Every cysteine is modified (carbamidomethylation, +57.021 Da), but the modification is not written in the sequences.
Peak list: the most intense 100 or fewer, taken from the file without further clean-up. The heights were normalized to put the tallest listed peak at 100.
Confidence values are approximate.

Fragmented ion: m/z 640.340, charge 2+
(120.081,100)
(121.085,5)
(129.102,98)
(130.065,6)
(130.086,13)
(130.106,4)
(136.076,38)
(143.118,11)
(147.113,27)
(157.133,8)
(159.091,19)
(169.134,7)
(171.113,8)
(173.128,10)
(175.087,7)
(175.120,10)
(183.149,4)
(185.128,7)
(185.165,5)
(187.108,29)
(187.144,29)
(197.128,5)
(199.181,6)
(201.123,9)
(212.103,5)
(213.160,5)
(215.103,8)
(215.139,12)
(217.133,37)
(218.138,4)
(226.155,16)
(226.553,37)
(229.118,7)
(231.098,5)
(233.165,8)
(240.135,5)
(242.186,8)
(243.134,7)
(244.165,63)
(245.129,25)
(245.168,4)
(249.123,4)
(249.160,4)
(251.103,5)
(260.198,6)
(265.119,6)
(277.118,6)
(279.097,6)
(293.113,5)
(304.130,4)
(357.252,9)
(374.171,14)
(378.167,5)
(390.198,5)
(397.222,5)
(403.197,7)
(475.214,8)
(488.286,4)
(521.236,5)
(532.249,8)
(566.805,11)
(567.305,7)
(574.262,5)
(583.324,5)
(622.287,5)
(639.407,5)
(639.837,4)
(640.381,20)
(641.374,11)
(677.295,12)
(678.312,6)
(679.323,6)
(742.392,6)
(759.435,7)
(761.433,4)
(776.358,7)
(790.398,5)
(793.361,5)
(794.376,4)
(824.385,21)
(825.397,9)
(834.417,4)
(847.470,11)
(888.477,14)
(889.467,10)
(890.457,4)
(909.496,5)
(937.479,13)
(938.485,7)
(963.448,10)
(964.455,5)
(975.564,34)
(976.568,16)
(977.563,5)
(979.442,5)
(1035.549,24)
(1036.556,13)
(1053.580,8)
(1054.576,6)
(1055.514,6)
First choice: FPFETW[+15.9949]VLPK
Estimated probability: 75%
Other possibilities: other (25%)
Neutral mass: 1278.665 Da
Peak identities:
- 120.081: F immonium
- 129.102: y1-H2O
- 244.165: y2
- 217.133: a2
- 147.113: y1
- 245.129: b2
- 1035.549: y8
- 159.091: W immonium
- 226.155: y2-H2O
- 374.171: int(PFE)
- 888.477: y7
- 1036.556: y8 isotope
- 130.086: y1-NH3
- 677.295: int(PFETW[+15.9949])
- 566.805: y9++
- 357.252: y3
- 567.305: y9++ isotope
- 776.358: int(PFETW[+15.9949]V)
- 403.197: int(TW[+15.9949]V)
- 759.435: y6
- 121.085: F immonium isotope
- 622.287: b5
- 378.167: int(FET)
- 521.236: b4
- 245.168: y2 isotope
- 130.106: y1-H2O isotope
- 218.138: a2 isotope

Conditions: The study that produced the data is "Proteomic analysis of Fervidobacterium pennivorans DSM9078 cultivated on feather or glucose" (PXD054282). Origin (species): Fervidobacterium pennivorans DSM 9078. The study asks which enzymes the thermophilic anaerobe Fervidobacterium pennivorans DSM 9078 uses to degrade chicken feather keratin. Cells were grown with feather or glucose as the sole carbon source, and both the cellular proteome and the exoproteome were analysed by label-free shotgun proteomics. Sample details: strain: DSM 9078; genome: CP003260. Proteins were proteolysed with trypsin. Measurements were performed with Orbitrap Exploris 480 as the instrument.